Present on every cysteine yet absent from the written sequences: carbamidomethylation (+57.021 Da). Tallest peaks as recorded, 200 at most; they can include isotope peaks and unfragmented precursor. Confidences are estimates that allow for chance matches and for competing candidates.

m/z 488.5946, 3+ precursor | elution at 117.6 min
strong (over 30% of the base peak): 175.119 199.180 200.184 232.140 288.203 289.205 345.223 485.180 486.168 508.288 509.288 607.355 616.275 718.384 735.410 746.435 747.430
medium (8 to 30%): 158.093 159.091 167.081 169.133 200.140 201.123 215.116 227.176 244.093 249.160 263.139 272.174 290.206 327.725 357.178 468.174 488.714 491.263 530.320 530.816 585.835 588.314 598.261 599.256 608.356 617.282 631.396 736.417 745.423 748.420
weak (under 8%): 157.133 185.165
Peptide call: QMAGDLLQVYLGR (prob. 99%)
Modified residues: none; Calculated monoisotopic mass: 1462.7602 Da; Matched intensity: 61%; Bonds covered: 7 of 12; Neutral mass: 1462.762 Da; Residues whose order the peaks leave open: Q1-L6
What each peak is: y1 175.119, y2 232.140, y3 345.223, y4 508.288, y5 607.355, y6 735.410, b6 616.275, y1-NH3 158.093, y2-NH3 215.116, y4-NH3 491.263, y6-NH3 718.384, b5-H2O 485.180, b5-NH3 486.168, b6-H2O 598.261, LL-CO internal 199.180, LL internal 227.176, AGD internal 244.093, VY internal 263.139, AGDL internal 357.178, y4+i 509.288, y5+i 608.356, b6+i 617.282, y6+i 736.417

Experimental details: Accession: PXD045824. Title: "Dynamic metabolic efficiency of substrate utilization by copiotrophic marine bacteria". Species listed for the study: Alteromonas macleodii and Ruegeria pomeroyi DSS-3. The sample: strain: DSS-3; material: cells; medium: acetate. Digestion enzyme: trypsin. The spectra were recorded on Orbitrap Fusion.